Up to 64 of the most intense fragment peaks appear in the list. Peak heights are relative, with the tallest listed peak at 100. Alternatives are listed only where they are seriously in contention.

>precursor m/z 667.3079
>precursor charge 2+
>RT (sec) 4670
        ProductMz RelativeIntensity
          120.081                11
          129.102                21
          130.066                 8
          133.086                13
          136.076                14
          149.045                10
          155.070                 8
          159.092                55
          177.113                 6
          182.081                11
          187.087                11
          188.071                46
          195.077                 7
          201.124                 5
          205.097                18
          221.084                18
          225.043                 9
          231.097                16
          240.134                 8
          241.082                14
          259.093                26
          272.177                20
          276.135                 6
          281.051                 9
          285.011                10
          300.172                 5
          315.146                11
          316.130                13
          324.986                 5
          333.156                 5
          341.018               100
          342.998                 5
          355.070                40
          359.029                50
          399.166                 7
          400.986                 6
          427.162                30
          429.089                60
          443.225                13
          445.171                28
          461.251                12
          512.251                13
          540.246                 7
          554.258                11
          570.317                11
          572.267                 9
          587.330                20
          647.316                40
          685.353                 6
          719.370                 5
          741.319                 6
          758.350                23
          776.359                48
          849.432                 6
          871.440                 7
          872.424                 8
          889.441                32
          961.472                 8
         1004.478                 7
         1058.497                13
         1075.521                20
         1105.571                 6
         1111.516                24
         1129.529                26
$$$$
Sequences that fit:
1. EEWIEGEKQW (confidence 0.99)
Mods: none
Formula: C61H84N14O20
Calculated mass: 1332.5986 Da
Mass error: +2.0 ppm
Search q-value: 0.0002
Organism: Homo sapiens
Fragment assignments: 159.092 -> immonium W | 187.087 -> y1-H2O | 205.097 -> y1 | 231.097 -> a2 | 241.082 -> b2-H2O | 259.093 -> b2 | 272.177 -> WI-CO internal | 300.172 -> WI internal | 315.146 -> y2-H2O | 316.130 -> y2-NH3 | 333.156 -> y2 | 427.162 -> b3-H2O | 443.225 -> GEKQ internal | 445.171 -> b3 | 461.251 -> y3 | 540.246 -> b4-H2O | 647.316 -> y5 | 758.350 -> y6-H2O | 776.359 -> y6 | 889.441 -> y7 | 1058.497 -> y8-NH3 | 1075.521 -> y8 | 1111.516 -> b9-H2O

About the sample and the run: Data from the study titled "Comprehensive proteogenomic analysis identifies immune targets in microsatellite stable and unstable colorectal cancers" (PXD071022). The sample was sourced from Homo sapiens. The sample: material: primary tumor tissue (colon); clinical group: colorectal signet ring cell carcinoma; extract: HLA class I peptides (W6/32 immunoprecipitation). No protease was used to prepare these peptides. Instrument used: Orbitrap Ascend.